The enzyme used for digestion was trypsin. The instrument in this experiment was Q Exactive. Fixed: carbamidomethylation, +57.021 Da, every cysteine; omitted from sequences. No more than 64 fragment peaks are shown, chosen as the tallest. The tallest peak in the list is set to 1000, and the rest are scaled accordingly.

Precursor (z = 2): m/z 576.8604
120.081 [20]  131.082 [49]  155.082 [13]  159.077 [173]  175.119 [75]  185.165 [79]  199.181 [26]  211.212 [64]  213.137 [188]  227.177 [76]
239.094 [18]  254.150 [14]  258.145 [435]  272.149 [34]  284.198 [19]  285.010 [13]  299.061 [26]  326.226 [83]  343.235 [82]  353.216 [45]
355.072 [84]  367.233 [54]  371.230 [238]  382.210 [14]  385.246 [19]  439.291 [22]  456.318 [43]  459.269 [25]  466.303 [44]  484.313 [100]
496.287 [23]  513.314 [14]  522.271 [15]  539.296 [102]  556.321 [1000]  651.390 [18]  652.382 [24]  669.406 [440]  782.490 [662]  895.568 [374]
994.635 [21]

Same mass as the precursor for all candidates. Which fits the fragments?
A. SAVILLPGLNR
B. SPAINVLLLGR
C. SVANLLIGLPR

A - SAVILLPGLNR. Matched b and y ions by option: 11 for A, 1 for B and 3 for C.

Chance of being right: 99%
Ions assigned: a2 at 131.082; int PG at 155.082; b2 at 159.077; y1 at 175.119; int IL-CO at 199.181; int IL at 227.177; b3 at 258.145; int AVI at 284.198; a4 at 343.235; b4-H2O at 353.216; b4 at 371.230; int PGLN at 382.210; a5 at 456.318; y4 at 459.269; b5-H2O at 466.303; b5 at 484.313; y5-NH3 at 539.296; y5 at 556.321; y6-NH3 at 652.382; y6 at 669.406; y7 at 782.490; y8 at 895.568; y9 at 994.635